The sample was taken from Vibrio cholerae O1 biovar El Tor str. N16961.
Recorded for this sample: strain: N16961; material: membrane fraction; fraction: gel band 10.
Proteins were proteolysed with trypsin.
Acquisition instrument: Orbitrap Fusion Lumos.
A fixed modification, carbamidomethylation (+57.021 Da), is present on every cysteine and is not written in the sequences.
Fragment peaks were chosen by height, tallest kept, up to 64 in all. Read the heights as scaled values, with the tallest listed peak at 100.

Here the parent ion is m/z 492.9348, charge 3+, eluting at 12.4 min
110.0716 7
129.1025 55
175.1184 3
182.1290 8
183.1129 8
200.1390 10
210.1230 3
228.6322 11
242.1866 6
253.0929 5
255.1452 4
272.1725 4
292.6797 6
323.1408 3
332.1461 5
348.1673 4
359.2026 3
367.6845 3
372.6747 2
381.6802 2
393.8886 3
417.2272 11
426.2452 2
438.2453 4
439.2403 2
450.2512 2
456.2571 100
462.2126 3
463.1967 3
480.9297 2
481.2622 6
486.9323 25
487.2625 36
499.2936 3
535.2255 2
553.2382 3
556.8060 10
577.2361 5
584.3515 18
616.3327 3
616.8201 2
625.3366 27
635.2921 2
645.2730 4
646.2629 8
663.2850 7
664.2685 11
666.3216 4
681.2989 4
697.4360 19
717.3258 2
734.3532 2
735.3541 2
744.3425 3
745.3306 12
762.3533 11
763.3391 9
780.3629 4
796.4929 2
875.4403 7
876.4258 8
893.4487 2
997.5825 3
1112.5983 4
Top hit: QVHDNSVLKPSPR
Match confidence: near certain
Close rivals: n/a
Modified residues: none; Formula: C63H105N21O20; Calculated mass: 1475.7845 Da; Backbone bonds with an ion: 11 of 12; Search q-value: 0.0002
Peaks accounted for: 456.26 y4 | 487.26 p-NH3+++ | 625.34 y11++ | 486.93 p-H2O+++ | 697.44 y6 | 584.35 y5 | 664.27 b6-NH3 | 417.23 y11+++ | 228.63 y4++ | 762.35 b7-H2O | 200.14 a2 | 556.81 y10++ | 763.34 b7-NH3 | 876.43 b8-NH3 | 875.44 b8-H2O | 663.29 b6-H2O | 110.07 imm H | 242.19 internal-LK | 292.68 y5++ | 332.15 b6-H2O++ | 253.09 internal-HD | 577.24 b5-NH3 | 438.25 y4-H2O | 255.15 y2-NH3 | 681.30 b6 | 272.17 y2 | 348.17 b3-NH3 | 1112.60 y10 | 780.36 b7 | 359.20 y3 | 499.29 y9++ | 616.33 y11-H2O++ | 175.12 y1 | 463.20 b4-NH3 | 210.12 b2-H2O | 997.58 y9 | 462.21 b4-H2O | 893.45 b8 | 450.25 y12+++ | 381.68 b7-H2O++ | 616.82 y11-NH3++